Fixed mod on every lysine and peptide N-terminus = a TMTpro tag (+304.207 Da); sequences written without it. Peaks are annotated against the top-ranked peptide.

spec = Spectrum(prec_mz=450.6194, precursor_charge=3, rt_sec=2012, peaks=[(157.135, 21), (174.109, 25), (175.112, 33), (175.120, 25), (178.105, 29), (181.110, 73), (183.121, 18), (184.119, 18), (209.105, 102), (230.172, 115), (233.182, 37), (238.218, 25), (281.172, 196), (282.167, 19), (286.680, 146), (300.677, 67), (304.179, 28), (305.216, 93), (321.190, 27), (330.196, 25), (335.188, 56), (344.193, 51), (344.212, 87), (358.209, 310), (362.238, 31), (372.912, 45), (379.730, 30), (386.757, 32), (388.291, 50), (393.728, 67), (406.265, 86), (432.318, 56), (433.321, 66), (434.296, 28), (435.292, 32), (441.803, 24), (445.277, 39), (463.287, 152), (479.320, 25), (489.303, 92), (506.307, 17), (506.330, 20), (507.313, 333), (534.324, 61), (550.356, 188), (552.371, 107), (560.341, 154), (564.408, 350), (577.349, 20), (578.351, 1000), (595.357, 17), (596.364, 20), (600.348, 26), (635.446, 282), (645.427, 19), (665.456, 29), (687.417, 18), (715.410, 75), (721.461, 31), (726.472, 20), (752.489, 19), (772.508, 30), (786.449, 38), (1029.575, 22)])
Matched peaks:
internal AH-CO: 181.11
internal AH: 209.11
tag ion: 305.22
b4++: 358.21
y4++: 386.76
b5++: 393.73
b1: 406.27
y1-NH3: 434.30
a2: 479.32
b2-H2O: 489.30
b2: 507.31
a3: 550.36
b3-H2O: 560.34
y2: 564.41
b3: 578.35
y3: 635.45
a4: 687.42
b4: 715.41
y4: 772.51
b5: 786.45
Shortlist:
#1 TTAHALK | 95%
Mods: only the fixed ones
Elemental formula: C48[13C]14H106N12[15N]4O16
Monoisotopic mass: 1348.8324 Da
Error: +3.0 ppm
Share of listed intensity explained: 63%
Cleavages seen: 5 of 6
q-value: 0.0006
Source protein: La-related protein 6 (Larp6, Q8BN59)
Taxon: Mus musculus
Order not fixed by the main ion series: L6-K7

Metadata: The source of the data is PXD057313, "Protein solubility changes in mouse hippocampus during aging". Taxon: Mus musculus. Sample details: run type: fraction series; material: hippocampus; fraction: 1. The digesting enzyme was trypsin. MS/MS on Orbitrap Exploris 480, fragmentation by HCD.